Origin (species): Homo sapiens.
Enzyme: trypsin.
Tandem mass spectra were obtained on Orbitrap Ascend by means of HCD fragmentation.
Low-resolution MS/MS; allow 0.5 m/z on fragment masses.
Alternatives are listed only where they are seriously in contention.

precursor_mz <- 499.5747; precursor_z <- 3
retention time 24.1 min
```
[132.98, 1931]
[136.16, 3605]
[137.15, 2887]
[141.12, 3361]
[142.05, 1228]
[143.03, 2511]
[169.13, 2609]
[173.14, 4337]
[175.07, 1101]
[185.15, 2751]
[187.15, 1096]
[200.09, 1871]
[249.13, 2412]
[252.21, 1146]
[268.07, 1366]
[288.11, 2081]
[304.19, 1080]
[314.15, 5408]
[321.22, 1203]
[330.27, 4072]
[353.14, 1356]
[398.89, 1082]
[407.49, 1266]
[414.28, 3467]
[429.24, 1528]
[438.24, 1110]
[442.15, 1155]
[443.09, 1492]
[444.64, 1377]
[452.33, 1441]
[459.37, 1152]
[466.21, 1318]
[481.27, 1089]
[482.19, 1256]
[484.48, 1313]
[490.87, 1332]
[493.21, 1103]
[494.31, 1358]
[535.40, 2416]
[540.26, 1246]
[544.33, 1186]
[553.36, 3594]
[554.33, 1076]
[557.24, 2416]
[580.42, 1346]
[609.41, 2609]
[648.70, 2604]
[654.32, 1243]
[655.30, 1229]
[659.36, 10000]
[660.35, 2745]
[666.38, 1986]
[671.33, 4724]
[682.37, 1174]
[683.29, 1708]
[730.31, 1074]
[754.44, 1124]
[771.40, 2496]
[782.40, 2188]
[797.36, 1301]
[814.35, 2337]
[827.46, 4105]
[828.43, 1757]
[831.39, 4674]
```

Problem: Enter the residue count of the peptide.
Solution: 12 residues long.

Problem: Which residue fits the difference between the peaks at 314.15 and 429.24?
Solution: With a residue mass of 115.03, aspartate (D) matches the gap of 115.09.

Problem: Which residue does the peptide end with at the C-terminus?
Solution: Residue: arginine (R).

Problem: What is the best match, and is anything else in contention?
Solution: SIK(+8.01)DTIC(+57.02)NQDER(+10.01)
Confidence in the match: 0.99
Other possibilities: none in contention

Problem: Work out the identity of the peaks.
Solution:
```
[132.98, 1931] ?
[136.16, 3605] ?
[137.15, 2887] ?
[141.12, 3361] ?
[142.05, 1228] ?
[143.03, 2511] ?
[169.13, 2609] b3++
[173.14, 4337] a2+
[175.07, 1101] ?
[185.15, 2751] y1+
[187.15, 1096] ?
[200.09, 1871] ?
[249.13, 2412] ?
[252.21, 1146] ?
[268.07, 1366] ?
[288.11, 2081] ?
[304.19, 1080] ?
[314.15, 5408] y2+
[321.22, 1203] ?
[330.27, 4072] ?
[353.14, 1356] ?
[398.89, 1082] ?
[407.49, 1266] ?
[414.28, 3467] ?
[429.24, 1528] y3+
[438.24, 1110] ?
[442.15, 1155] ?
[443.09, 1492] ?
[444.64, 1377] ?
[452.33, 1441] b4+
[459.37, 1152] ?
[466.21, 1318] ?
[481.27, 1089] ?
[482.19, 1256] ?
[484.48, 1313] ?
[490.87, 1332] ?
[493.21, 1103] ?
[494.31, 1358] ?
[535.40, 2416] ?
[540.26, 1246] y4-NH3+
[544.33, 1186] ?
[553.36, 3594] b5+
[554.33, 1076] b5+ M+1
[557.24, 2416] y4+
[580.42, 1346] ?
[609.41, 2609] ?
[648.70, 2604] ?
[654.32, 1243] y5-NH3+
[655.30, 1229] ?
[659.36, 10000] ?
[660.35, 2745] ?
[666.38, 1986] b6+
[671.33, 4724] y5+
[682.37, 1174] ?
[683.29, 1708] ?
[730.31, 1074] ?
[754.44, 1124] ?
[771.40, 2496] ?
[782.40, 2188] ?
[797.36, 1301] ?
[814.35, 2337] ?
[827.46, 4105] ?
[828.43, 1757] ?
[831.39, 4674] y6+
```

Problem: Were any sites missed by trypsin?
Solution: No missed sites.